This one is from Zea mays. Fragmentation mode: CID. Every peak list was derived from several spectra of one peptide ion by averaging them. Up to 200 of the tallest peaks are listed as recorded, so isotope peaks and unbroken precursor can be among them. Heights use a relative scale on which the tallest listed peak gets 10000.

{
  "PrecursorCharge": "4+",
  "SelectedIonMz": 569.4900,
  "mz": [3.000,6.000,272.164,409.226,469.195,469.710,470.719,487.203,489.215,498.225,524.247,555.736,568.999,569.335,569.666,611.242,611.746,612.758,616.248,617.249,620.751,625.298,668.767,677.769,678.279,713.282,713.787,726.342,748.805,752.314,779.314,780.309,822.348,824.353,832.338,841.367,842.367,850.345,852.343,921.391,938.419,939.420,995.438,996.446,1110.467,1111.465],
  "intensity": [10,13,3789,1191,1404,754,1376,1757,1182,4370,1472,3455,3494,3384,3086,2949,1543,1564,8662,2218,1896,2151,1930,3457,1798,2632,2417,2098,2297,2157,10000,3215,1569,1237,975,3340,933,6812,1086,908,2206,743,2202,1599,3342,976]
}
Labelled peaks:
y2 +PR: 272.164
y3 +H: 409.226
y4 +D: 524.247
y5 +T: 625.298
y6 +T: 726.342
y7 +D: 841.367
y8 +P: 938.419
y8++: 469.710
y9 +G: 995.438
y9++: 498.225
y10 +D: 1110.467
y10++: 555.736
y12++ +DE: 677.769
y13++ +A: 713.282
y14++ +A: 748.805
b5: 487.203
b6 +E: 616.248
b7 +Y: 779.314
b8 +A: 850.345
b9 +A: 921.391
y7-NH3: 824.353
y9-H2O++: 489.215
y11-H2O++: 611.242
y12-H2O++: 668.767
b5-H2O: 469.195
b8-H2O: 832.338
a8: 822.348
y11-H2O++ M+1: 611.746
b6 M+1: 617.249
y12++ M+1: 678.279
y13++ M+1: 713.787
b7 M+1: 780.309
y7 M+1: 842.367
y8 M+1: 939.420
y9 M+1: 996.446
y10 M+1: 1111.465
Candidate sequences:
#1 KGGDEEYAADEDGPDTTDHPR (confidence 0.99)
Modified residues: none | Backbone bonds with an ion: 14 of 20 | Residues whose order the peaks leave open: K1-E5, D10-E11, P20-R21